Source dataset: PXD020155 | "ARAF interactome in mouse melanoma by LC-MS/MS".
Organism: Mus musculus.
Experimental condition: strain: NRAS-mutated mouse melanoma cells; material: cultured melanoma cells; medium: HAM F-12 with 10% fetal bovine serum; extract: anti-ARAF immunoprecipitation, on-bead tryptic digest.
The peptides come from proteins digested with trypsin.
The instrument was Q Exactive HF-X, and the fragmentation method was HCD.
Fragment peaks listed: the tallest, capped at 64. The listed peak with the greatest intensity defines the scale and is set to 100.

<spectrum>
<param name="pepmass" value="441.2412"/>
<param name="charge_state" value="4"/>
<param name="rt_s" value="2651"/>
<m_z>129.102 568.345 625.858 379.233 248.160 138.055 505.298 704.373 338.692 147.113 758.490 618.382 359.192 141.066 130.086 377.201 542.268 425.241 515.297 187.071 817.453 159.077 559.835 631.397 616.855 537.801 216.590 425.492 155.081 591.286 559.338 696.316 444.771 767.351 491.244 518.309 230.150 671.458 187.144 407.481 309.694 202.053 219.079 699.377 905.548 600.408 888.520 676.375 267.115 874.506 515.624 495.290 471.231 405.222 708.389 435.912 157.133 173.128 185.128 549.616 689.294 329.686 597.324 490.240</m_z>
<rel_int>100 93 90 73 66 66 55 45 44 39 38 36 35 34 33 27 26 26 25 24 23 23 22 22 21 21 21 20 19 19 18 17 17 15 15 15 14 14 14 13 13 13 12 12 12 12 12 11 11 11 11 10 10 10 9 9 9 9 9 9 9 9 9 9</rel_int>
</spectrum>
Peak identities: 129.102: y1-H2O; 130.086: y1-NH3; 147.113: y1; 155.081: b2-CH4SO; 219.079: b2; 425.241: precursor-CH4SO++++; 425.492: precursor-CH4SO++++ 13C; 444.771: y8-NH3++; 515.297: y15+++; 600.408: y5; 671.458: y6; 689.294: b7; 758.490: y7; 888.520: y8-NH3; 905.548: y8
Best match: AM(ox)AGARDAPFSALRIAK
Confidence: probable, 90%
Chemical formula: C76H128N24O22S
Bonds covered: 7 of 16
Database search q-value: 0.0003
From protein: A-kinase anchoring protein 17A (Akap17a, A0AAA9WW07)
Species: Mus musculus